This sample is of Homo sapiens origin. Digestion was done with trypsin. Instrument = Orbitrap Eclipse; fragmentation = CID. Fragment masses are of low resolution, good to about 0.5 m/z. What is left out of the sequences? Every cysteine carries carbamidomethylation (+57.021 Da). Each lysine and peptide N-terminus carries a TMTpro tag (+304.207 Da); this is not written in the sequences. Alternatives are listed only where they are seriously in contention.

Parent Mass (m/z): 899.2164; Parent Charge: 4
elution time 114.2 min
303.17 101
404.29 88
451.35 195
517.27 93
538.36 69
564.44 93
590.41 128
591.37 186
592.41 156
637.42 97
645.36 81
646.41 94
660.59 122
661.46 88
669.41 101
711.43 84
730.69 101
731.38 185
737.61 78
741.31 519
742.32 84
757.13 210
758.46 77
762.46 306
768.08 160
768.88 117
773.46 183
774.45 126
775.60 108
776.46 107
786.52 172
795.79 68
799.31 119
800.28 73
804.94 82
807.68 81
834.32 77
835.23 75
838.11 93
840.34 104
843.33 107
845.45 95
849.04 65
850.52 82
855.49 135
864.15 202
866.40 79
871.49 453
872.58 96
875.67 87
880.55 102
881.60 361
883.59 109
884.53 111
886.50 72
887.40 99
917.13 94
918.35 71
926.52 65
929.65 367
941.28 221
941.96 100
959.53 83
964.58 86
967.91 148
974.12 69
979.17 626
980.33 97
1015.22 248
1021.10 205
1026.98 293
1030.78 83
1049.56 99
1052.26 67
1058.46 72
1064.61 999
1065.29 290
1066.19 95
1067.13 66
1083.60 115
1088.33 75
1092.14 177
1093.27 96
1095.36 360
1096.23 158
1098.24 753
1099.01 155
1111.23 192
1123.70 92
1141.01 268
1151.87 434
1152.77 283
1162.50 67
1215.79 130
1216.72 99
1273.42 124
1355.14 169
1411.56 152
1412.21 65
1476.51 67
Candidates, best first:
#1 QGLLEFVDITATN[Deamidated]HTNEIQDYLQQLTGAR (0.35)
#2 Q[Deamidated]GLLEFVDITATNHTNEIQDYLQQLTGAR (0.30)
#3 QGLLEFVDITATNHTN[Deamidated]EIQDYLQQLTGAR (0.25)
Same sequence; the site is what is uncertain.
Protein: Glutaredoxin-1 (GLRX, P35754); Protein positions: 40-68; Protein's organism: Homo sapiens
Fragment matches, taking the likeliest candidate:
- 303.17: y3
- 404.29: y4
- 517.27: y5
- 645.36: y6
- 768.08: y13++
- 773.46: y7
- 845.45: b5
- 866.40: y15-H2O++
- 875.67: y15++
- 886.50: y8
- 964.58: b15-H2O++ or a6
- 1030.78: b16++
- 1049.56: y9
- 1052.26: y18++
- 1095.36: b17++
- 1151.87: b18++
- 1215.79: b19++
- 1273.42: b20++
- 1355.14: b21++
- 1411.56: b22++